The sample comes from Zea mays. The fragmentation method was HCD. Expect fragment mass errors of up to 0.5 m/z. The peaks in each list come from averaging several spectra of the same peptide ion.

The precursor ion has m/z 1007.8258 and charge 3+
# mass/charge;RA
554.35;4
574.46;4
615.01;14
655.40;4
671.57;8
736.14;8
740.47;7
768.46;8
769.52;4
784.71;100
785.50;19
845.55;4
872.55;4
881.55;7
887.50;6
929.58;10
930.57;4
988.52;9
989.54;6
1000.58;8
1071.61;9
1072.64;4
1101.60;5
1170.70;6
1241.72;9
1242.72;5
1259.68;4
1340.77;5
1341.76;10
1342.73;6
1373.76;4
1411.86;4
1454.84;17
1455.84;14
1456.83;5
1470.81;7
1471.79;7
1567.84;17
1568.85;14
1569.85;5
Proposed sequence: FPSEIPYHQELIPPNGTLTFGEYSER - firm
Modified residues: none; Molecular formula: C139H201N33O43; Calculated mass: 3020.4556 Da; Cleavages seen: 12 of 25; Order not fixed by the main ion series: F1-I5, P6-E10, G16-T17, G21-E22, Y23-R26
Ion assignments: y4 at 554.35 | y6 at 740.47 | y7 at 887.50 | y8 at 988.52 | y9 at 1101.60 | y11 at 1259.68 | y12 at 1373.76 | y13 at 1470.81 | y13++ at 736.14 | y14 at 1567.84 | y14++ at 784.71 | b5 at 574.46 | b10++ at 615.01 | b11 at 1341.76 | b12 at 1454.84 | y11-H2O at 1241.72 | a9 at 1071.61 | y8 isotope at 989.54 | b11 isotope at 1342.73 | b12 isotope at 1455.84 | y13 isotope at 1471.79 | y14 isotope at 1568.85